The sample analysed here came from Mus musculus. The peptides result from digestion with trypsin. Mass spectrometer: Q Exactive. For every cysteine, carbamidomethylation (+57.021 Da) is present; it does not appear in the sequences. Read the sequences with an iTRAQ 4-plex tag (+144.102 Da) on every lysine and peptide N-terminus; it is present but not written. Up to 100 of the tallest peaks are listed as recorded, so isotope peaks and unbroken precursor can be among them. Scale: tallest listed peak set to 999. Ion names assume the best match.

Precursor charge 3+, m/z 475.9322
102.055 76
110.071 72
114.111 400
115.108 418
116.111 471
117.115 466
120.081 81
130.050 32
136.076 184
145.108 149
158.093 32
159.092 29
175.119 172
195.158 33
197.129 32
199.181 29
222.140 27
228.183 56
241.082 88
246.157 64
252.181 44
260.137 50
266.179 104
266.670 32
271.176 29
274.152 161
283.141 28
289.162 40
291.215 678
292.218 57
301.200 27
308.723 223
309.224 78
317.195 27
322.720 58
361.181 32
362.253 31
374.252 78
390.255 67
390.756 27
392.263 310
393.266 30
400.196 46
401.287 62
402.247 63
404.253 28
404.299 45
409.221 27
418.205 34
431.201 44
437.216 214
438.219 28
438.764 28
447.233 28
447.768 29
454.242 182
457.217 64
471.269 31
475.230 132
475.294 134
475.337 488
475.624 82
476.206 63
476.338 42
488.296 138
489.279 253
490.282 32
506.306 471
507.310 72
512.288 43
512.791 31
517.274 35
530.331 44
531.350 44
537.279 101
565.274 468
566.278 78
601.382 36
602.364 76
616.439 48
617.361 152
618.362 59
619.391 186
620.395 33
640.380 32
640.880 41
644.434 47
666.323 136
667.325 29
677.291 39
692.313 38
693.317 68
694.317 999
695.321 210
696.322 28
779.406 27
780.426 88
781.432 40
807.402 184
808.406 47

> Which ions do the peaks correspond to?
{"291.215": "y1", "392.263": "y2", "506.306": "y3", "619.391": "y4", "274.152": "b1", "437.216": "b2", "565.274": "b3", "694.317": "b4", "807.402": "b5", "374.252": "y2-H2O", "488.296": "y3-H2O", "489.279": "y3-NH3", "601.382": "y4-H2O", "602.364": "y4-NH3", "677.291": "b4-NH3", "246.157": "a1", "409.221": "a2", "537.279": "a3", "666.323": "a4", "779.406": "a5", "102.055": "immonium E", "136.076": "immonium Y", "145.108": "intact tag", "114.111": "reporter", "115.108": "reporter", "116.111": "reporter", "117.115": "reporter", "292.218": "y1 isotope", "393.266": "y2 isotope", "438.219": "b2 isotope", "490.282": "y3-NH3 isotope", "507.310": "y3 isotope", "566.278": "b3 isotope", "620.395": "y4 isotope", "667.325": "a4 isotope", "695.321": "b4 isotope", "696.322": "b4 2nd isotope", "808.406": "b5 isotope"}

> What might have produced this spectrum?
- EYQELLNTK [firm, 99%]